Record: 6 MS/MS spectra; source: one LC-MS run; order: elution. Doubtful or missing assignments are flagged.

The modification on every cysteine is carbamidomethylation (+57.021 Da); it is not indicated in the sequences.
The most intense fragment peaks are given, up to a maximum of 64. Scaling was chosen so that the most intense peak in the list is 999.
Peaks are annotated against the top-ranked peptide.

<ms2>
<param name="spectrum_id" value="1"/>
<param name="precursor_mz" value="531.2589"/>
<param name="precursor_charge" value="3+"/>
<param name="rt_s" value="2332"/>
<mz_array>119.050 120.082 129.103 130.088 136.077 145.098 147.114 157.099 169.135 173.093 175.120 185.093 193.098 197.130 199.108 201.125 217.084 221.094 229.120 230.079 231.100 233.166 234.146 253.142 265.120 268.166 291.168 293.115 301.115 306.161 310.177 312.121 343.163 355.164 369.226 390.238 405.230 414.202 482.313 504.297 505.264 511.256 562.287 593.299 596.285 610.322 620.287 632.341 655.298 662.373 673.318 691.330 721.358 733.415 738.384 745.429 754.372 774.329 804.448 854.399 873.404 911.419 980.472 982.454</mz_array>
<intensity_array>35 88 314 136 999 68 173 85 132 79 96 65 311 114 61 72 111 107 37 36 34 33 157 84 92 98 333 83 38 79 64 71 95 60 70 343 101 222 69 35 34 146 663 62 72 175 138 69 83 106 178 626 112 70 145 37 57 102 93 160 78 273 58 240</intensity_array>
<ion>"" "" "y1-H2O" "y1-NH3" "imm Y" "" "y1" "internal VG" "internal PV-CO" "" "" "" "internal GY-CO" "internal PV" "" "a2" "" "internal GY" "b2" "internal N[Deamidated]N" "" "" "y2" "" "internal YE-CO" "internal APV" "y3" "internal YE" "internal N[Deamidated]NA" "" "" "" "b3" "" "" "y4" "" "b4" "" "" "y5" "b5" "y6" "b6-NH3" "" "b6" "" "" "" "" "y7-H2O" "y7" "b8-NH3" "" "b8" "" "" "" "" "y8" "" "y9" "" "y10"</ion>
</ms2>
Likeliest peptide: LN[Deamidated]NAPVAGYEGDVGSK (0.90) / LNN[Deamidated]APVAGYEGDVGSK (0.05)
The fragments leave the site open.
Modified residues: deamidation on N2 | Chemical formula: C68H106N18O26 | Precursor error: +1.4 ppm | Bonds covered: 14 of 15 | Organism: Homo sapiens | Stretches of unproven order: L1-N2

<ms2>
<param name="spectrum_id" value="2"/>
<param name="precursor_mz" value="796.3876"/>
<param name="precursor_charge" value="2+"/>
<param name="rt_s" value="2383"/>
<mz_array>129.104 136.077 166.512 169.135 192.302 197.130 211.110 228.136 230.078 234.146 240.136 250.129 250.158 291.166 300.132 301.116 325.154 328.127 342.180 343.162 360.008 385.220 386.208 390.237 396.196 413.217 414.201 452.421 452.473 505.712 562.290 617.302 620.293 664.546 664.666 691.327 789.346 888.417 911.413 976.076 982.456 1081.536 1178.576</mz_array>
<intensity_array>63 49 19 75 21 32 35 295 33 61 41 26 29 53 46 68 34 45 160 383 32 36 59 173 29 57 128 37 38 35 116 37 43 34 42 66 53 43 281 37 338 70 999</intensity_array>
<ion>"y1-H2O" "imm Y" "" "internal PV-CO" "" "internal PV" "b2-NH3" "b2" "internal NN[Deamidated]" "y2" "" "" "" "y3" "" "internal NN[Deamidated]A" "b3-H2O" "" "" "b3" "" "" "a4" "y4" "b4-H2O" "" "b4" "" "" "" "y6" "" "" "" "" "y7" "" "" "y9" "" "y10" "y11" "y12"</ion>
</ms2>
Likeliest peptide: LNN[Deamidated]APVAGYEGDVGSK (0.90) / LNNAPVAGYEGDVGSK as its M+1 isotope (0.05)
The extra dalton could be deamidation or an isotope peak.
Modified residues: deamidation on N3 | Chemical formula: C68H106N18O26 | Precursor error: +5.1 ppm | Bonds covered: 11 of 15 | Organism: Homo sapiens | Stretches of unproven order: L1-N2, G8-Y9, G11-D12, S15-K16

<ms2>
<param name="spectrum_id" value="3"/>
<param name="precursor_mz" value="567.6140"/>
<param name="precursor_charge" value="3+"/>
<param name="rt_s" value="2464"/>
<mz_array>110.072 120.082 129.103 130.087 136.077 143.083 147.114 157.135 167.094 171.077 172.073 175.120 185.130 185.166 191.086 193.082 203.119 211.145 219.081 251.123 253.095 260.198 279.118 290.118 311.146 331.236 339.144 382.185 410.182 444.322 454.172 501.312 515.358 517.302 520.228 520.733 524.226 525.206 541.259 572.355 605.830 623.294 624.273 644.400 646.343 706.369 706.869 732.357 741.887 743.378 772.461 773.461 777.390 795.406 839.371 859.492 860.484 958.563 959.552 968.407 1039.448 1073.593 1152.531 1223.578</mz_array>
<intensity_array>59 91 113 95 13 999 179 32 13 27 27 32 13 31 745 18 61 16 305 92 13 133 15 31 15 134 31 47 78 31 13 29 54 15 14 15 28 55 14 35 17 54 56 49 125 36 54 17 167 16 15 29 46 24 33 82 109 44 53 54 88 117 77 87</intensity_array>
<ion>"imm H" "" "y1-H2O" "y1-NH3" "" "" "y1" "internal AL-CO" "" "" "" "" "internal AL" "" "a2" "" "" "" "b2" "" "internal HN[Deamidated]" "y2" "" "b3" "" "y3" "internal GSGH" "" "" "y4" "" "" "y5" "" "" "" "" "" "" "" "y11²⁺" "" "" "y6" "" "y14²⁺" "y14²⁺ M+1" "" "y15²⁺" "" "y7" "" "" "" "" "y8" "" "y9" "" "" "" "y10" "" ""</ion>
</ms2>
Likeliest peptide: SMAGSGHN[Deamidated]VSQEALAIK (0.98)
Modified residues: deamidation on N8 | Chemical formula: C70H117N21O26S | Precursor error: +0.1 ppm | Bonds covered: 13 of 16 | Organism: Homo sapiens | Stretches of unproven order: S1-M2, G4-G6

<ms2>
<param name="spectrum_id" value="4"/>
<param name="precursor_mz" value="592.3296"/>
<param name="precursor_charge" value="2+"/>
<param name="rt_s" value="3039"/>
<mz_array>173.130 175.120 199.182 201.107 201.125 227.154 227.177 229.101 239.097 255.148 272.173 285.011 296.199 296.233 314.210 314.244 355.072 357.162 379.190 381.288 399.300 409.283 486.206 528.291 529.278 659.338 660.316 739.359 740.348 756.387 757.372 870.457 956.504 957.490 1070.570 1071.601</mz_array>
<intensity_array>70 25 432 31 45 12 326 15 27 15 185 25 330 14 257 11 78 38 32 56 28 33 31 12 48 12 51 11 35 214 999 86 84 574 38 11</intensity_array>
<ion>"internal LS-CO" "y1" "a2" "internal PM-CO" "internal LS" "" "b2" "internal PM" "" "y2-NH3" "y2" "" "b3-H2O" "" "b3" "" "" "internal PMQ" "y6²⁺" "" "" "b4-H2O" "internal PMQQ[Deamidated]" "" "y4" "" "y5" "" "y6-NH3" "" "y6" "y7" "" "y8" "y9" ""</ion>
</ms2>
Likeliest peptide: LLSLPMQQ[Deamidated]PR (0.65) / LLSLPMQ[Deamidated]QPR (0.30)
The fragments leave the site open.
Organism: Homo sapiens

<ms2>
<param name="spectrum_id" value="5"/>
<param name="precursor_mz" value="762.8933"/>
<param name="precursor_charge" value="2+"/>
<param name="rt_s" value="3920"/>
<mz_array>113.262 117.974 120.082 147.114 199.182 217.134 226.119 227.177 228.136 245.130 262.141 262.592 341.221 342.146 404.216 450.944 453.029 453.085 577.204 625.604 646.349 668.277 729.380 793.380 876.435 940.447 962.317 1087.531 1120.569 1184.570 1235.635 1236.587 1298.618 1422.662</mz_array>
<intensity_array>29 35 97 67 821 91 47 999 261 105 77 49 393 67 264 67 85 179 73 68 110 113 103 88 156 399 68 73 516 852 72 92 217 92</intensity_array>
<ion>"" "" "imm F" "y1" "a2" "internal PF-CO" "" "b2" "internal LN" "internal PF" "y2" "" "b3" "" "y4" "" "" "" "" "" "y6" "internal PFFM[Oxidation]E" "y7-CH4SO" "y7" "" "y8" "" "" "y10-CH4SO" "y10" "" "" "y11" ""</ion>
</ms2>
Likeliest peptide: ILNPFFM[Oxidation]EIAADK (0.99)
Modified residues: oxidation on M7 | Chemical formula: C71H109N15O20S | Precursor error: +1.7 ppm | Bonds covered: 8 of 12 | Organism: Homo sapiens | Stretches of unproven order: P4-F5, E8-I9

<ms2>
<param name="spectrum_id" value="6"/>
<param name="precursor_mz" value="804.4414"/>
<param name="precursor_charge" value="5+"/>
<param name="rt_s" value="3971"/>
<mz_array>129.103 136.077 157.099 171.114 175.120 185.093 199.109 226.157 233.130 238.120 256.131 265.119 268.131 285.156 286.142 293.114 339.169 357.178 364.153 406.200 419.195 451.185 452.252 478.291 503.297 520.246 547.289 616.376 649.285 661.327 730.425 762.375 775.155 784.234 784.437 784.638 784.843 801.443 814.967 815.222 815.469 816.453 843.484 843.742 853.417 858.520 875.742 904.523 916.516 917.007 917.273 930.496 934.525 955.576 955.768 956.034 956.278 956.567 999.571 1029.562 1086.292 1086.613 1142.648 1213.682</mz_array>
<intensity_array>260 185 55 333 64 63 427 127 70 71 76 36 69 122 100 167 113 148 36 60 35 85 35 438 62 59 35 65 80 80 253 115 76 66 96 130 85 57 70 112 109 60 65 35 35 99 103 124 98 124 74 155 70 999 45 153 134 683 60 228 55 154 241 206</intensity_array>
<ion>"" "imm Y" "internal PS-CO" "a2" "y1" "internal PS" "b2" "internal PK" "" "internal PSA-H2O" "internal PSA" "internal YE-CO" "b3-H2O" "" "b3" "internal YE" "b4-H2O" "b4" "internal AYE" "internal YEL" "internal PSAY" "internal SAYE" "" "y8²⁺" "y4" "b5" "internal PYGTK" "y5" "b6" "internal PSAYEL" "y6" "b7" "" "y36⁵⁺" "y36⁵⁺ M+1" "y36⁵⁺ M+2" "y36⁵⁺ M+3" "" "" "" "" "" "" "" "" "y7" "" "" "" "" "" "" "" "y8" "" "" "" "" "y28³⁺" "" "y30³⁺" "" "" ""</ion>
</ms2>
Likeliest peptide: TPSAYELPYGTKGSEDLLLRVLAITSSSIPKNIQSLR (0.90)
Modified residues: none | Chemical formula: C179H297N47O57 | Precursor error: -2.0 ppm | Bonds covered: 14 of 36 | Organism: Homo sapiens | Stretches of unproven order: P8-Y9, G10-I29, Q34-L36

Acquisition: Sample from Homo sapiens. The proteins had been digested by trypsin. The experiment used HCD for fragmentation.